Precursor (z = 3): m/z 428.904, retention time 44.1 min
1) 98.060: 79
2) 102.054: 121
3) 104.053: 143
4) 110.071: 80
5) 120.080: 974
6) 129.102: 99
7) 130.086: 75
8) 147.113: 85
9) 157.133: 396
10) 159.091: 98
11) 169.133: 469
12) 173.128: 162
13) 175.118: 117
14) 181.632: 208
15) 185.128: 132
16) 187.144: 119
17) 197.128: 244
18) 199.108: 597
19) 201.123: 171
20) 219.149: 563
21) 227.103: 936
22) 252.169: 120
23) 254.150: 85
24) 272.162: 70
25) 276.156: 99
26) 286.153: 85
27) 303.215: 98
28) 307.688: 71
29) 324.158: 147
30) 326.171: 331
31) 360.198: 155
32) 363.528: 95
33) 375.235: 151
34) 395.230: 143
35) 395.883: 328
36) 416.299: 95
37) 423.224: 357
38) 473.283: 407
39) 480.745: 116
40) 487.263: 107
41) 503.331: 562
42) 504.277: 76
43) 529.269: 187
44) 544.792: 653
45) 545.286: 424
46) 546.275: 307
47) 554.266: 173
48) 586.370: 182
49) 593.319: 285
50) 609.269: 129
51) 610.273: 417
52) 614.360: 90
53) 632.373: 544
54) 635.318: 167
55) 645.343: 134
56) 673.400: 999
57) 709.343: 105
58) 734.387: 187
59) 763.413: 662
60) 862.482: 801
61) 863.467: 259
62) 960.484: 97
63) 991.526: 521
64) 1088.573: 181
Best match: VPPEVMESIRK
Est. probability: 99%
Mods: none
Elemental formula: C56H97N15O17S
Share of listed intensity explained: 46%
Cleavages seen: 10 of 10
Order not shown by the fragments: none
Identified fragments:
| m/z | ion |
|---|---|
| 147.113 | y1 |
| 303.215 | y2 |
| 416.299 | y3 |
| 503.331 | y4 |
| 252.169 | y4^2+ |
| 632.373 | y5 |
| 763.413 | y6 |
| 862.482 | y7 |
| 991.526 | y8 |
| 1088.573 | y9 |
| 544.792 | y9^2+ |
| 363.528 | y9^3+ |
| 593.319 | y10^2+ |
| 395.883 | y10^3+ |
| 197.128 | b2 |
| 423.224 | b4 |
| 129.102 | y1-18 |
| 130.086 | y1-17 |
| 614.360 | y5-18 |
| 307.688 | y5-18^2+ |
| 487.263 | y8-18^2+ |
| 504.277 | b5-18 |
| 635.318 | b6-18 |
| 169.133 | a2 |
| 395.230 | a4 |
| 324.158 | internal PPE |
| 326.171 | internal PEV |
| 554.266 | internal PPEVM |
| 102.054 | Imm-E |
| 104.053 | Imm-M |

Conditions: The sample analysed here came from Arabidopsis thaliana. Sample details: genotype: DCS3 overexpression (HA tag); treatment: immunoprecipitation bait DCS3 (HA tag). The proteins had been digested by trypsin. The spectra come from Orbitrap Fusion, and fragmentation was by HCD.